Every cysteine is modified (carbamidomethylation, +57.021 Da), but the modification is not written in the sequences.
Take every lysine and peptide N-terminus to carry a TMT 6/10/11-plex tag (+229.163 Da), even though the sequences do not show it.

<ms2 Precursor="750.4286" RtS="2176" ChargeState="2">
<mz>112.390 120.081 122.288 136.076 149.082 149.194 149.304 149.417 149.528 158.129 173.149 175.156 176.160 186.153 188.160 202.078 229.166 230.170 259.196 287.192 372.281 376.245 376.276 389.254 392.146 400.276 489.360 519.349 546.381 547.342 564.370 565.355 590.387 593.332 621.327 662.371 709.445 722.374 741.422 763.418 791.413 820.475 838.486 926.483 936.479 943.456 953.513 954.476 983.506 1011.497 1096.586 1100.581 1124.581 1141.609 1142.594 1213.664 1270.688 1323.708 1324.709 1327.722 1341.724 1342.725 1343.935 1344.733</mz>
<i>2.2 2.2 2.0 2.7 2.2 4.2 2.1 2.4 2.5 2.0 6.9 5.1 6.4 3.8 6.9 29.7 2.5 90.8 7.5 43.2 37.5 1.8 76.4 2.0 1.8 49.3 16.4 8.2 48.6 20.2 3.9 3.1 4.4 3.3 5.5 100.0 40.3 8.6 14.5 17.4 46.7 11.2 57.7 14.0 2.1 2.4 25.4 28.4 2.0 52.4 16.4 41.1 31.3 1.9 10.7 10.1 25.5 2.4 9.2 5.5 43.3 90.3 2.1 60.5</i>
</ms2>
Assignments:
* 376.28 = y1
* 489.36 = y2
* 546.38 = y3
* 709.45 = y4
* 838.49 = y5
* 953.51 = y6
* 1100.58 = y7
* 1213.66 = y8
* 287.19 = b1
* 400.28 = b2
* 547.34 = b3
* 662.37 = b4
* 791.41 = b5
* 954.48 = b6
* 1011.50 = b7
* 1124.58 = b8
* 820.48 = y5-H2O
* 259.20 = a1
* 372.28 = a2
* 519.35 = a3
* 763.42 = a5
* 926.48 = a6
* 983.51 = a7
* 1096.59 = a8
* 741.42 = prec-H2O²⁺
* 392.15 = internal FDE
* 120.08 = imm F
* 136.08 = imm Y
* 230.17 = whole tag
Ranked matches:
1. GIFDEYGIK, 99%
Modifications: only the fixed ones | Theoretical neutral mass: 1498.8437 Da | Backbone bonds with an ion: 8 of 8 | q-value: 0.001

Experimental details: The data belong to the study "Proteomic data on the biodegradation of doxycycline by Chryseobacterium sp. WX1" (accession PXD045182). Source organism: Chryseobacterium sp. P567. Sample details: strain: WX1; material: cells; time: 24 h; medium: doxycycline degradation medium. The protease used was trypsin. For these measurements the instrument was Orbitrap Exploris 480 and fragmentation was done by HCD.